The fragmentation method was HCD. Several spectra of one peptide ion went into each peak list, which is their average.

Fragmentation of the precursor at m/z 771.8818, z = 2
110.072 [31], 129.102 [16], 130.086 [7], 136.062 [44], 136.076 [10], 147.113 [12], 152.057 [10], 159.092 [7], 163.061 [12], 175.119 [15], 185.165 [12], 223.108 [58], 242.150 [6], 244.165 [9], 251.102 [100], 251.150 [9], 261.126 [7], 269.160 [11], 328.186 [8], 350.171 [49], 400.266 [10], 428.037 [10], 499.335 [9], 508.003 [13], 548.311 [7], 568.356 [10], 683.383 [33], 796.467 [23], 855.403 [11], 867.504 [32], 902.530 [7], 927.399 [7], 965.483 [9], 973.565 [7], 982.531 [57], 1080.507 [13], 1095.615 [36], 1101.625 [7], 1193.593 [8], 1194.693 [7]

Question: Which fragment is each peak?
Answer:
ion	m/z
y1	147.113
y2	244.165
y3	400.266
y4	499.335
y8	965.483
y9	1080.507
y10	1193.593
b2	251.102
b3	350.171
y1-H2O	129.102
y1-NH3	130.086
y5-H3PO4	568.356
y6-H3PO4	683.383
y7-H3PO4	796.467
y8-H3PO4	867.504
y9-H3PO4	982.531
y10-H3PO4	1095.615
y10-H3PO4 2+	548.311
y11-H3PO4	1194.693
a2	223.108
int(VID)	328.186
Y immonium	136.076

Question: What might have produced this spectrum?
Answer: SYVIDAIDS[Phospho]VRPK, probability 99%

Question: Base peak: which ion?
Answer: It is b2 at m/z 251.102: the first 2 residues (SY), charge 1+.

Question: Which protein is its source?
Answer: tRNA threonylcarbamoyladenosine dehydratase (tcdA, Q46927), residues 123 to 135.